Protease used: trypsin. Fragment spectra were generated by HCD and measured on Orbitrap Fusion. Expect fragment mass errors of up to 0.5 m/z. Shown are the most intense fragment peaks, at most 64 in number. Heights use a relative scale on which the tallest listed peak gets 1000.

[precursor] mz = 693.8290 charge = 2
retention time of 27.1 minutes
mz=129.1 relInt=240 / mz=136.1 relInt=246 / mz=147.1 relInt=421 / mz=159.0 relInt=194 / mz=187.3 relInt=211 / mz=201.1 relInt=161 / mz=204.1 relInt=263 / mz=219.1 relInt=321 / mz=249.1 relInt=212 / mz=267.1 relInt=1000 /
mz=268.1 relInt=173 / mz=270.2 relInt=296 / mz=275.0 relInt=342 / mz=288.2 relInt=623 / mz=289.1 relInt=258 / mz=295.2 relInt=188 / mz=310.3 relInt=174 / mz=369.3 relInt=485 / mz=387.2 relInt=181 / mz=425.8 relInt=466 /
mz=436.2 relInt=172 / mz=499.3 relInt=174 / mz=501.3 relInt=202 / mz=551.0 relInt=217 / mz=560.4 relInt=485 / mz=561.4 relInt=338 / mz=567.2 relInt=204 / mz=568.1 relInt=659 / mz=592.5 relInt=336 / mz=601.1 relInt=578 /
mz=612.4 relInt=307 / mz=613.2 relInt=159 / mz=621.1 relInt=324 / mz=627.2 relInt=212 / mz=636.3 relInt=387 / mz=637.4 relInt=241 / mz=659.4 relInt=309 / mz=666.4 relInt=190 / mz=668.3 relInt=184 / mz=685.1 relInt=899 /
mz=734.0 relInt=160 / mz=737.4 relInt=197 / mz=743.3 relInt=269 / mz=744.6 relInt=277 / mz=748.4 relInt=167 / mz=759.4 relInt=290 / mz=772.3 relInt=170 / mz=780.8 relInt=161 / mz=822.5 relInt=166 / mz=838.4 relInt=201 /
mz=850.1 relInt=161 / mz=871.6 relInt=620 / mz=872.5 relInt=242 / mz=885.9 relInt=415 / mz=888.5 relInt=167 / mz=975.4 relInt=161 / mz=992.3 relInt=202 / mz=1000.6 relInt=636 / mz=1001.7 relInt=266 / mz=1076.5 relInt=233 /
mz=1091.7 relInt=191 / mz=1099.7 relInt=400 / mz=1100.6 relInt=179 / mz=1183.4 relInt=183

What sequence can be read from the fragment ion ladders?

A precursor at m/z 693.8290 with charge 2+ means a neutral mass of 1385.643 Da.

y fragments, read from the C-terminus, starting with one water and one proton (19.018):
y1 147.1: +128.1 = K/Q
y2 204.1: +57.0 = G
y3 275.0: +70.9 = A
y5 499.3: +224.3 = a gap that fits H + S (order open)
y7 743.3: +244.0 = a gap that fits D + E, or F + P, or L/I + M, or M(+15.99) + P (order open)
y8 871.6: +128.3 = K/Q
y9 1000.6: +129.0 = E
y10 1099.7: +99.1 = V
Mass difference, last y ion to MH+: 287.0 = a gap that fits M + R, or T + W (order open)

b ions: N-terminus first, starting mass one proton (1.007):
b? 187.3: +186.3 = a gap that fits W, or A + D, or E + G, or S + V (order open)
b? 288.2: +100.9 = T
b? 387.2: +99.0 = V
b? 759.4: +372.2 = perhaps W + W
b? 888.5: +129.1 = E
b? 975.4: +86.9 = S
b? 1183.4: +208.0 = a gap that fits A + H (order open)
Last b ion to MH+ minus water: 185.2 = a gap that fits A + N, or G + K/Q (order open)

Between the cleavages of b 759.4 and y 743.3, by the precursor mass: 115.0 = D
Between the cleavages of b 975.4 and y 275.0, by the precursor mass: 137.3 = H

Sequence with mass gaps: (186.3 Da)TVE(K/Q)DESHAG(K/Q).

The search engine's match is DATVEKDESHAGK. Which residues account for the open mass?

DA weighs 186.064, for the gap of 186.3.
Its calculated mass is 1385.642 Da, and the precursor gives 1385.643.

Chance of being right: 0.99
What each peak is: 147.1: y1, 204.1: y2, 275.0: y3, 499.3: y5, 743.3: y7, 871.6: y8, 1000.6: y9, 1099.7: y10, 601.1: y11++, 636.3: y12++, 187.3: b2, 288.2: b3, 387.2: b4, 759.4: b7, 888.5: b8, 975.4: b9, 1183.4: b11, 592.5: b11++, 621.1: b12++, 129.1: y1-H2O, 270.2: b3-H2O, 369.3: b4-H2O, 159.0: a2, 685.1: precursor-H2O++, 872.5: y8 13C, 1001.7: y9 13C, 1100.6: y10 13C